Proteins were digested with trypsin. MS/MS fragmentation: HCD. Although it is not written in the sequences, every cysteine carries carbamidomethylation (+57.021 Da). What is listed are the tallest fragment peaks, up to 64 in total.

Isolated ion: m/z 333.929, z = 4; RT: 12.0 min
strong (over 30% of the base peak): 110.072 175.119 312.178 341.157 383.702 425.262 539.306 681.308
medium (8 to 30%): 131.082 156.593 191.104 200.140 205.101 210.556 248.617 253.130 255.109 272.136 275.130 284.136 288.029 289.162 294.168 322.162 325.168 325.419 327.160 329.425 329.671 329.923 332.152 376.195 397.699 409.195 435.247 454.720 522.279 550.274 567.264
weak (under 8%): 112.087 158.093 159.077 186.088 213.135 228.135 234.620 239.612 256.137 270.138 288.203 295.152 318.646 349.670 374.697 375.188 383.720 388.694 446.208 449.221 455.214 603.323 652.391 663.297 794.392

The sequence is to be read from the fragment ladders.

The neutral mass of the precursor (m/z 333.929, 4+) is 1331.687 Da.

Beginning at water plus a proton (19.018), read the y ions from the C-terminus:
y1 175.119: +156.101 = R
y2 312.178: +137.059 = H
y3 425.262: +113.084 = L/I
y4 539.306: +114.044 = N
y5 652.391: +113.085 = L/I
Going from the last y ion to the whole peptide (MH+): 680.30 = residues left unassigned

b ladder (N-terminus first), start = proton (1.007):
b2 272.136: +271.129 = possibly D + R (order not shown)
b3 409.195: +137.059 = H
b5 567.264: +158.069 = possibly A + S, or G + T (order not shown)
b6 681.308: +114.044 = N
b7 794.392: +113.084 = L/I

Partial sequence: <gap 271.129>H<gap 158.069>NLNLHR. L stands for leucine or isoleucine, which have the same mass.

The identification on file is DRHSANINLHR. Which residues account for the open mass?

The gap of 271.129 is DR, calculated 271.128.
The gap of 158.069 is SA, calculated 158.069.
The peptide's calculated mass is 1331.681 Da.

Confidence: secure
Peak assignments:
  110.072 H immonium
  112.087 R-NH3 immonium
  131.082 internal-SA-CO
  156.593 y2++
  158.093 y1-NH3+
  159.077 internal-SA
  175.119 y1+
  186.088 internal-AN
  200.140 internal-NI-CO
  205.101 b3++
  213.135 y3++
  228.135 internal-NI
  239.612 b4-H2O++
  248.617 b4++
  255.109 b2-NH3+
  272.136 b2+
  275.130 b5-H2O++
  284.136 b5++
  294.168 y2-H2O+
  295.152 y2-NH3+
  312.178 y2+
  329.425 precursor-H2O++++
  329.671 precursor-NH3++++
  329.923 precursor-NH3++++ isotope
  332.152 b6-H2O++
  341.157 b6++
  383.720 y6++
  388.694 b7-H2O++
  397.699 b7++
  409.195 b3+
  425.262 y3+
  446.208 b8-NH3++
  454.720 b8++
  522.279 y4-NH3+
  539.306 y4+
  567.264 b5+
  652.391 y5+
  663.297 b6-H2O+
  681.308 b6+
  794.392 b7+